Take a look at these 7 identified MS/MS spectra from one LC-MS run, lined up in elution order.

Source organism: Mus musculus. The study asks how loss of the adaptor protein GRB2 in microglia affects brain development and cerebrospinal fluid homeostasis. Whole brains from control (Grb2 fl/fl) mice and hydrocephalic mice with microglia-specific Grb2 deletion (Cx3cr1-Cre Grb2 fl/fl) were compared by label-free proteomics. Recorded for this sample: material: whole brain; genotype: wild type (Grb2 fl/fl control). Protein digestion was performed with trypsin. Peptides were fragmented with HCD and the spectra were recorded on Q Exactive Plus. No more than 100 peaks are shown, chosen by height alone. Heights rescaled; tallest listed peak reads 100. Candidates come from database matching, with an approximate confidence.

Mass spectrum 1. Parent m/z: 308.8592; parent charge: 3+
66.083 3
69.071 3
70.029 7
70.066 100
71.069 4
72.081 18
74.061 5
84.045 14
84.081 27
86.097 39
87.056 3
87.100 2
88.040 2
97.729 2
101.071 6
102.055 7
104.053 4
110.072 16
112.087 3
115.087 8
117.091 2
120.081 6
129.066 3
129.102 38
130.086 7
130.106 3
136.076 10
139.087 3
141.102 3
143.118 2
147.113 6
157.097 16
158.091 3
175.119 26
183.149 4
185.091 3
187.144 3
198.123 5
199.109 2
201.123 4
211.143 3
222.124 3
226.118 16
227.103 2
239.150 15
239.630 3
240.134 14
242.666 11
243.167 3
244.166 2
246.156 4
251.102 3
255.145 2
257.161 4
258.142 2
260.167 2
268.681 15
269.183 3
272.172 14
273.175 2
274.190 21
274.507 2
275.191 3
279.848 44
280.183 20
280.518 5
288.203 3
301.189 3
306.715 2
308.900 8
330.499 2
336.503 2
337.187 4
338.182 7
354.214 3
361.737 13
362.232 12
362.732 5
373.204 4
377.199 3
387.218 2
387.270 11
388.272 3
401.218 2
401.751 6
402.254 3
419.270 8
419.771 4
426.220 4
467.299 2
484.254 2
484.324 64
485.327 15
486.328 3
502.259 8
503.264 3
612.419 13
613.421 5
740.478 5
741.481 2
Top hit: SPQKPIVR (prob. 0.99)
Formula: C41H73N13O11; Precursor mass error: +0.6 ppm
Peaks accounted for: 175.12 is y1, 274.19 is y2, 387.27 is y3, 484.32 is y4, 242.67 is y4^2, 612.42 is y5, 306.72 is y5^2, 740.48 is y6, 419.27 is y7^2, 279.85 is y7^3, 185.09 is b2, 158.09 is y1-17, 257.16 is y2-17, 467.30 is y4-17, 362.23 is y6-17^2, 157.10 is a2, 183.15 is int PI-28, 198.12 is int PQ-28, 211.14 is int PI, 226.12 is int PQ, 354.21 is int PQK, 70.07 is imm. P, 72.08 is imm. V, 84.05 is imm. Q-17, 84.08 is imm. K-17, 86.10 is imm. L/I, 101.07 is imm. Q, 112.09 is imm. R-17, 71.07 is imm. P 13C, 87.10 is imm. L/I 13C, 243.17 is y4^2 13C, 275.19 is y2 13C, 280.18 is y7^3 13C, 280.52 is y7^3 13C2, 362.73 is y6-17^2 13C, 388.27 is y3 13C, 419.77 is y7^2 13C, 485.33 is y4 13C, 486.33 is y4 13C2, 613.42 is y5 13C, 741.48 is y6 13C

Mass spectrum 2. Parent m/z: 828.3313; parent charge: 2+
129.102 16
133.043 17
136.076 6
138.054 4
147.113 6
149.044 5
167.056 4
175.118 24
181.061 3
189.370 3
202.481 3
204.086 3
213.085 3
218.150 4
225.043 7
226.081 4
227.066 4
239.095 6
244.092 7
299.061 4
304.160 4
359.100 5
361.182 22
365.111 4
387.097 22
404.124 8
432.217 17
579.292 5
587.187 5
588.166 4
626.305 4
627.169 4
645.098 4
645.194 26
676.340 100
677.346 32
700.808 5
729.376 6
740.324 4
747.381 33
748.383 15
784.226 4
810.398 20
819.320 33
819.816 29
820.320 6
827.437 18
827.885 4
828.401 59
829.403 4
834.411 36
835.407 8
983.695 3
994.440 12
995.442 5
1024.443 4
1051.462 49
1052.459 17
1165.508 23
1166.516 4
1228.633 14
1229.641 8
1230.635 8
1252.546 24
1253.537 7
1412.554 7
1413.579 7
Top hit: QDC[Carbamidomethyl]SNGC[Carbamidomethyl]SAPFAGER (prob. 0.99)
Formula: C64H98N22O26S2; Precursor mass error: +1.0 ppm
Peaks accounted for: 175.12 is y1, 304.16 is y2, 361.18 is y3, 432.22 is y4, 579.29 is y5, 676.34 is y6, 747.38 is y7, 834.41 is y8, 994.44 is y9, 1051.46 is y10, 1165.51 is y11, 1252.55 is y12, 1412.55 is y13, 244.09 is b2, 404.12 is b3, 729.38 is y7-18, 226.08 is b2-18, 227.07 is b2-17, 387.10 is b3-17, 587.19 is b5-18, 588.17 is b5-17, 645.19 is b6-17, 819.32 is parent-18^2, 133.04 is imm. C(cam), 677.35 is y6 13C, 748.38 is y7 13C, 819.82 is parent-18^2 13C, 820.32 is parent-18^2 13C2, 835.41 is y8 13C, 995.44 is y9 13C, 1052.46 is y10 13C, 1166.52 is y11 13C

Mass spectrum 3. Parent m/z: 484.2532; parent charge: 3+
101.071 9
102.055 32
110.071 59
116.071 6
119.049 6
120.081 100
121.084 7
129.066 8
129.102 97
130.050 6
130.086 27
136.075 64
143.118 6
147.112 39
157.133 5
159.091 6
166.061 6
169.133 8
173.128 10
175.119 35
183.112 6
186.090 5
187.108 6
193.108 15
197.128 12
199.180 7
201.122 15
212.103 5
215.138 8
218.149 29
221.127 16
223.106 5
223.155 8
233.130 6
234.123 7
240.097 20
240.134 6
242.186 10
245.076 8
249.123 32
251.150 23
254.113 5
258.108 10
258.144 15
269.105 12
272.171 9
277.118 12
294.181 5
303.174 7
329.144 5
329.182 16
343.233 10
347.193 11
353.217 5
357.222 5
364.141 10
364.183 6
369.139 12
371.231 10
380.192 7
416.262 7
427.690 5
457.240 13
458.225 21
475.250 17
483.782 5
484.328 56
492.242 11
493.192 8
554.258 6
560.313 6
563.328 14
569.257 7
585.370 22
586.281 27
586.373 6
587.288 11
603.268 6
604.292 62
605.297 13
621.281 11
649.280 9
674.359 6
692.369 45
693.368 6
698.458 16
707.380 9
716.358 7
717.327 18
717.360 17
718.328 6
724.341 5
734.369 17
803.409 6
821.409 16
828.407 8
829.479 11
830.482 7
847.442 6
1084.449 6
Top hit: IKTFDELEQEAK (prob. 0.99)
Formula: C64H103N15O23; Precursor mass error: +1.8 ppm
Peaks accounted for: 147.11 is y1, 218.15 is y2, 347.19 is y3, 475.25 is y4, 604.29 is y5, 242.19 is b2, 343.23 is b3, 734.37 is b6, 129.10 is y1-18, 130.09 is y1-17, 201.12 is y2-17, 329.18 is y3-18, 457.24 is y4-18, 458.23 is y4-17, 586.28 is y5-18, 828.41 is y7-18, 716.36 is b6-18, 329.14 is int QEA, 492.24 is int KTFD, 493.19 is int TFDE, 101.07 is imm. Q, 102.06 is imm. E, 120.08 is imm. F, 121.08 is imm. F 13C, 587.29 is y5-18 13C, 605.30 is y5 13C
Likely also present: FEEFLQR, charge 2, m/z 484.75; its peaks: 175.12 is y1, 277.12 is b2, 416.26 is y3, 563.33 is y4, 692.37 is y5, 821.41 is y6

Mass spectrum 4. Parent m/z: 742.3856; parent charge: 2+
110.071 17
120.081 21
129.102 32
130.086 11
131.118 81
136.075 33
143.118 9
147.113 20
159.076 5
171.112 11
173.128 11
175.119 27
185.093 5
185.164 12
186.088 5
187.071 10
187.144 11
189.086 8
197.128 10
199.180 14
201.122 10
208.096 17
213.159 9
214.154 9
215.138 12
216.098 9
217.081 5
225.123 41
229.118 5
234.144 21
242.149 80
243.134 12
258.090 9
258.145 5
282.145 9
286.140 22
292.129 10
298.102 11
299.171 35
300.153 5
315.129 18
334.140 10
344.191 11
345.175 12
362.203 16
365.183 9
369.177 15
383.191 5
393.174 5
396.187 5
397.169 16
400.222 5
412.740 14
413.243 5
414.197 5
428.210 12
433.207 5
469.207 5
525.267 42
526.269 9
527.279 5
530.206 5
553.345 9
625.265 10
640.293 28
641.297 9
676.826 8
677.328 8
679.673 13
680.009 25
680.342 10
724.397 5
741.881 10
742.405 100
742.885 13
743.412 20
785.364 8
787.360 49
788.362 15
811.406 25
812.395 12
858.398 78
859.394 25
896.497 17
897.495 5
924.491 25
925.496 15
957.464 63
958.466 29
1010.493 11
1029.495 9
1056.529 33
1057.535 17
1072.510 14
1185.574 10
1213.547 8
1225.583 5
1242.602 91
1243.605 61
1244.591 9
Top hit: LQGLSSLTYASESK (prob. 0.90)
Formula: C64H106N16O24; Precursor mass error: +0.0 ppm
Peaks accounted for: 147.11 is y1, 234.14 is y2, 785.36 is y7, 1072.51 is y10, 242.15 is b2, 299.17 is b3, 129.10 is y1-18, 130.09 is y1-17, 345.18 is y3-18, 1225.58 is y12-17, 225.12 is b2-17, 282.15 is b3-17, 214.15 is a2, 258.15 is int GLS, 136.08 is imm. Y

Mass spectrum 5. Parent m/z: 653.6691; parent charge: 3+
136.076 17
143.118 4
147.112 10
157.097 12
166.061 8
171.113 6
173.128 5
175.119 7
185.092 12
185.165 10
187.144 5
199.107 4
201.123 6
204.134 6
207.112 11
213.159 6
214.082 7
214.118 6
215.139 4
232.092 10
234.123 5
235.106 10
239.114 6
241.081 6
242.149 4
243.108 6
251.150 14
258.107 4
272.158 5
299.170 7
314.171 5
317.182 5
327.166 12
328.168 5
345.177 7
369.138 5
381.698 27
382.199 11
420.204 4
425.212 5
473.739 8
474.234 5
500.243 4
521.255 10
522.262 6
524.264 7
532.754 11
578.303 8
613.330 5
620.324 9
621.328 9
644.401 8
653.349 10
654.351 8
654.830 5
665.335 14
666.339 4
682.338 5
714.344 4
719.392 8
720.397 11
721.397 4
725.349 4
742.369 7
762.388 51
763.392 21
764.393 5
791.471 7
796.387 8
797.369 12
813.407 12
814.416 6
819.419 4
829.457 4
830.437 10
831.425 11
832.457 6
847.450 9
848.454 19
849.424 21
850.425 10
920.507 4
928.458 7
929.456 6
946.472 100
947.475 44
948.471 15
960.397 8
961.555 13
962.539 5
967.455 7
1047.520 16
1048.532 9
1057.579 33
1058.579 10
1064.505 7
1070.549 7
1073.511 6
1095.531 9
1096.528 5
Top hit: VNQSALEAVTPSPSFQQR (prob. 0.99)
Formula: C84H135N25O29; Precursor mass error: -0.1 ppm
Peaks accounted for: 175.12 is y1, 578.30 is y4, 665.34 is y5, 762.39 is y6, 381.70 is y6^2, 849.42 is y7, 425.21 is y7^2, 946.47 is y8, 473.74 is y8^2, 1047.52 is y9, 524.26 is y9^2, 214.12 is b2, 500.24 is b5, 613.33 is b6, 742.37 is b7, 813.41 is b8, 928.46 is y8-18, 725.35 is b7-17, 796.39 is b8-17, 272.16 is int SAL, 314.17 is int ALE, 382.20 is y6^2 13C, 666.34 is y5 13C, 763.39 is y6 13C, 764.39 is y6 13C2, 814.42 is b8 13C, 850.43 is y7 13C, 929.46 is y8-18 13C, 947.48 is y8 13C, 948.47 is y8 13C2, 1048.53 is y9 13C

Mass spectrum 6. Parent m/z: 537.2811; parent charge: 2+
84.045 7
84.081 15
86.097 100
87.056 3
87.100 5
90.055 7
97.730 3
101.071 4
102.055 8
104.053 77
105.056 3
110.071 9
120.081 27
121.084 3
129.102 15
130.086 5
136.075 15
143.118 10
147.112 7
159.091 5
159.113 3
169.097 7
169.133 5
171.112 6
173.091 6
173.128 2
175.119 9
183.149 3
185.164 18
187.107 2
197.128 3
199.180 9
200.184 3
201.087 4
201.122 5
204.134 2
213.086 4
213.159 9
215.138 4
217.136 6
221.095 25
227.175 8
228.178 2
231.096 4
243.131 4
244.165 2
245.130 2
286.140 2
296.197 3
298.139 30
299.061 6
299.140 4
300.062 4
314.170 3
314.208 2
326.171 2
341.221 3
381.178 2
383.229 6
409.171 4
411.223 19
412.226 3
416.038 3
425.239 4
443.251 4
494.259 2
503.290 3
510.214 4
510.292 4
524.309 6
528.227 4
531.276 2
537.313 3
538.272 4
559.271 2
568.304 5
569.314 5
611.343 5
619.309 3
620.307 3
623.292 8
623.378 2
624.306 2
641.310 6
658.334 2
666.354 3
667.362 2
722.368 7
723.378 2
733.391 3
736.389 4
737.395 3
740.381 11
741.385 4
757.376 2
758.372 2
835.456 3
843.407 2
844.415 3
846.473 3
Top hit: LVTEPAEIMA (prob. 0.99)
Formula: C47H80N10O16S; Precursor mass error: +0.2 ppm
Peaks accounted for: 90.06 is y1, 221.10 is y2, 213.16 is b2, 314.21 is b3, 443.25 is b4, 611.34 is b6, 740.38 is b7, 843.41 is y8-18, 296.20 is b3-18, 425.24 is b4-18, 722.37 is b7-18, 835.46 is b8-18, 185.16 is a2, 169.10 is int PA, 173.09 is int AE-28, 173.13 is int VT-28, 201.09 is int AE, 201.12 is int VT, 213.09 is int TE-18, 215.14 is int EI-28, 217.14 is int IM-28, 231.10 is int TE, 243.13 is int EI, 245.13 is int IM, 298.14 is int EPA, 314.17 is int AEI, 411.22 is int PAEI, 84.05 is imm. E-18, 86.10 is imm. L/I, 102.06 is imm. E, 104.05 is imm. M, 87.10 is imm. L/I 13C, 105.06 is imm. M 13C, 299.14 is int EPA 13C, 412.23 is int PAEI 13C, 723.38 is b7-18 13C, 741.39 is b7 13C

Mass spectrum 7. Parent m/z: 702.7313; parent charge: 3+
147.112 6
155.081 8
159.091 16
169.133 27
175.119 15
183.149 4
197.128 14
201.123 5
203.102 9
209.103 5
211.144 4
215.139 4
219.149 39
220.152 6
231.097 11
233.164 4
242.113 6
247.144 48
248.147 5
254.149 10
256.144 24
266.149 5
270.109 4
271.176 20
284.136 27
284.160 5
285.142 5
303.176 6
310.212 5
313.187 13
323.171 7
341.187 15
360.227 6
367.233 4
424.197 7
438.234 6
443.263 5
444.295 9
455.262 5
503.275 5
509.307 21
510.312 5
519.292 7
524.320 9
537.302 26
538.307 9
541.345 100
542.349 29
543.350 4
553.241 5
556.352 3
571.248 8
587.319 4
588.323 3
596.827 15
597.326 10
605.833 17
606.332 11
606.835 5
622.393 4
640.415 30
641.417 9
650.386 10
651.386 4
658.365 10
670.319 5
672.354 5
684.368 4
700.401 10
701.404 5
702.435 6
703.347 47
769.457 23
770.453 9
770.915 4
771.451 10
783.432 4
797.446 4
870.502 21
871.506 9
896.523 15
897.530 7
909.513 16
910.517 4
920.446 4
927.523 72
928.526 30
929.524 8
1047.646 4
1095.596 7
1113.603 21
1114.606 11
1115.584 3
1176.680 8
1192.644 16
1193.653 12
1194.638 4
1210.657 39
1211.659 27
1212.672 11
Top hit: FVLPVSGPVPWGTEVPGVIR (prob. 0.99)
Formula: C101H156N24O25; Precursor mass error: +2.2 ppm
Peaks accounted for: 175.12 is y1, 444.30 is y4, 541.35 is y5, 271.18 is y5^2, 640.42 is y6, 769.46 is y7, 870.50 is y8, 927.52 is y9, 1113.60 is y10, 1210.66 is y11, 605.83 is y11^2, 247.14 is b2, 360.23 is b3, 556.35 is b5, 700.40 is b7, 896.52 is b9, 524.32 is y5-17, 909.51 is y9-18, 455.26 is y9-18^2, 1095.60 is y10-18, 1192.64 is y11-18, 596.83 is y11-18^2, 219.15 is a2, 155.08 is int GP, 169.13 is int PV-28, 183.15 is int LP-28, 197.13 is int PV, 203.10 is int TE-28, 211.14 is int LP, 231.10 is int TE, 242.11 is int SGP, 254.15 is int GPV, 266.15 is int PVS-18, 284.16 is int PVS, 310.21 is int VLP, 367.23 is int PGVI, 438.23 is int PVSGP, 537.30 is int PVSGPV, 571.25 is int PWGTE, 670.32 is int PWGTEV, 159.09 is imm. W, 220.15 is a2 13C, 248.15 is b2 13C, 538.31 is int PVSGPV 13C, 542.35 is y5 13C, 543.35 is y5 13C2, 597.33 is y11-18^2 13C, 606.33 is y11^2 13C, 606.84 is y11^2 13C2, 641.42 is y6 13C, 701.40 is b7 13C, 871.51 is y8 13C, 897.53 is b9 13C, 910.52 is y9-18 13C, 928.53 is y9 13C, 929.52 is y9 13C2, 1114.61 is y10 13C, 1193.65 is y11-18 13C, 1211.66 is y11 13C, 1212.67 is y11 13C2